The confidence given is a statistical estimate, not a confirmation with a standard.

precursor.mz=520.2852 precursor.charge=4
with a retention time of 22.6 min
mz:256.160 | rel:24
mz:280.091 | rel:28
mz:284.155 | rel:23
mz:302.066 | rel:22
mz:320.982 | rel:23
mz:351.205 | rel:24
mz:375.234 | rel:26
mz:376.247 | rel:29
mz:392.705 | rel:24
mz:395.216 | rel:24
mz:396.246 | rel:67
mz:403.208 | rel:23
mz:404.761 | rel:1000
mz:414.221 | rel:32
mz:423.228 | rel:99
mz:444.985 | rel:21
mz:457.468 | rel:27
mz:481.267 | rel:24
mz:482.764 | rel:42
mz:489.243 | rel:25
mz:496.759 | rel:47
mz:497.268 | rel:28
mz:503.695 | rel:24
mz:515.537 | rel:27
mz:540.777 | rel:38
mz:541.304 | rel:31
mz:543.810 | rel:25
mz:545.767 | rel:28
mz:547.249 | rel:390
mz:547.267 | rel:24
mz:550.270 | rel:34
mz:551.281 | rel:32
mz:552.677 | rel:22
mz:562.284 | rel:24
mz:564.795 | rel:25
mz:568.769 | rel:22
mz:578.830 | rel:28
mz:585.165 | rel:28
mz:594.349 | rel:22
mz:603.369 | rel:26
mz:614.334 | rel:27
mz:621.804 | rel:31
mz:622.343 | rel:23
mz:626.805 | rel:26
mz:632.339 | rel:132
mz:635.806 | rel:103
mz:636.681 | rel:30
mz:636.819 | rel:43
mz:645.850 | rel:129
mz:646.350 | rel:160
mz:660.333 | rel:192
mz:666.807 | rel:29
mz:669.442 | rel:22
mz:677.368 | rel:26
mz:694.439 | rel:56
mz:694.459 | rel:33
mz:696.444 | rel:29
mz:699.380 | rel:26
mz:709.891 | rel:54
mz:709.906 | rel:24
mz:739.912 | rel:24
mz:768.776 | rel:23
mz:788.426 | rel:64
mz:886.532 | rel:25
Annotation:
y7++ 404.761
b5 547.249
b6 660.333
y11++ 13C 646.350
a6 632.339
y11++ 645.850
b11++ 635.806
b8++ 423.228
y7-NH3++ 396.246
b7 788.426
y6-NH3 694.439
b9++ 496.759
b8-H2O++ 414.221
b11-H2O++ 626.805
y9++ 543.810
y12++ 709.906
Best match: SSRSEIKGFYDPPRRLLG, 90%
Mods: none | Elemental formula: C92H148N28O27 | Calculated monoisotopic mass: 2077.1069 Da | Mass error: +2.3 ppm | Matched intensity: 66% | Bonds covered: 6 of 17 | Protein: Heterogeneous nuclear ribonucleoprotein H3 (Hnrnph3, D3Z3N4) | Residues: 91-108 | Protein's organism: Mus musculus | Order not fixed by the main ion series: S1-E5, Y10-D11, P12-G18

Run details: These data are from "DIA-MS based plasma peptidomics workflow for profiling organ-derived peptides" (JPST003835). Species of origin: Mus musculus. The sample: material: cerebellum; extract: endogenous peptide extract. The peptides went into the measurement without being digested by a protease. These spectra were measured on timsTOF HT.